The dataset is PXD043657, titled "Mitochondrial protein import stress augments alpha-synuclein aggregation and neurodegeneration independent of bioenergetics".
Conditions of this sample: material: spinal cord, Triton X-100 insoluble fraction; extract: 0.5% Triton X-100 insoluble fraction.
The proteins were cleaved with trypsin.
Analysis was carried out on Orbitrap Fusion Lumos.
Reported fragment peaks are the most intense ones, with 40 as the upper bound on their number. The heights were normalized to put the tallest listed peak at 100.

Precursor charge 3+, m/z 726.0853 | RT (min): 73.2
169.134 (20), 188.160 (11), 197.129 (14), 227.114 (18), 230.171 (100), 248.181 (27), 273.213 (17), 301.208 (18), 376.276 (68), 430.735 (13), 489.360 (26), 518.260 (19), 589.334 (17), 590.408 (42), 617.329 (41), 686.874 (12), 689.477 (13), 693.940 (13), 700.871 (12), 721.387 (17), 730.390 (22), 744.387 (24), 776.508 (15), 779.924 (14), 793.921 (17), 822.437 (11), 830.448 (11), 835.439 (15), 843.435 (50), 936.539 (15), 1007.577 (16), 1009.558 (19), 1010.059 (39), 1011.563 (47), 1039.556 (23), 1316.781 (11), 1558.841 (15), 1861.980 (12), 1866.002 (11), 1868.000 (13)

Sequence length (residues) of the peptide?
Residue count: 16.

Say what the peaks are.
169.134 is int PV-CO, 197.129 is int PV, 230.171 is cleaved tag, 273.213 is a1, 301.208 is b1, 376.276 is y1, 430.735 is b6++, 489.360 is y2, 518.260 is b3, 589.334 is a4, 590.408 is y3, 617.329 is b4, 689.477 is y4, 700.871 is b11++, 744.387 is b12++, 776.508 is y5, 793.921 is b13++, 835.439 is b14-H2O++, 843.435 is b6-NH3, 936.539 is y6, 1007.577 is y7, 1039.556 is b8-NH3, 1316.781 is y10

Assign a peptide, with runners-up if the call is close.
[TMT6plex]-AC[Carbamidomethyl]GVSRPVIAC[Carbamidomethyl]SVTIK[TMT6plex]
Estimated confidence: firm